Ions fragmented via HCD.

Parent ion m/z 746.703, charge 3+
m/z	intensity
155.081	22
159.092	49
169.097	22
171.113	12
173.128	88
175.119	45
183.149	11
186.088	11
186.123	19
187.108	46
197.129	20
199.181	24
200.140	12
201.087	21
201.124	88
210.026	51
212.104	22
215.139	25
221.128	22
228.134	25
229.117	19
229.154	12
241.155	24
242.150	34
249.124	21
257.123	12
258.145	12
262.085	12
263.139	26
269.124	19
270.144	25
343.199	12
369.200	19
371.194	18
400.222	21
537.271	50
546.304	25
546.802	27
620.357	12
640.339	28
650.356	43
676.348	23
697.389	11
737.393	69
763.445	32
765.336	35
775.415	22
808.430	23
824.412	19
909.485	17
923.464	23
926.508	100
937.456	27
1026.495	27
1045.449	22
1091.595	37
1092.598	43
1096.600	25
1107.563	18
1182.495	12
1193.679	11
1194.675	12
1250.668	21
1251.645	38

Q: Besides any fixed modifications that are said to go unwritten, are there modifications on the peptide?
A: Yes, modified as follows: carbamidomethylation on C7.

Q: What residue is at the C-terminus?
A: That is leucine or isoleucine (L/I).

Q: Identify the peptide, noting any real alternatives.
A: SLGPNSC(cam)SANGPGLYLIHGPNL 0.99

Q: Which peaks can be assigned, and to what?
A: [(173.128, "a_2"), (201.124, "b_2"), (212.104, "internal GPG"), (228.134, "y_2-H2O"), (229.117, "y_2-NH3"), (258.145, "b_3"), (269.124, "internal GPN"), (343.199, "y_3"), (400.222, "y_4"), (537.271, "y_5"), (650.356, "y_6"), (763.445, "y_7"), (909.485, "y_8-NH3"), (926.508, "y_8"), (1045.449, "b_11"), (1096.600, "y_10"), (1182.495, "b_13-NH3"), (1193.679, "y_11"), (1194.675, "y_11 13C"), (1250.668, "y_12")]

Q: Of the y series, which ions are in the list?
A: y3, y4, y5, y6, y7, y8, y10, y11 and y12.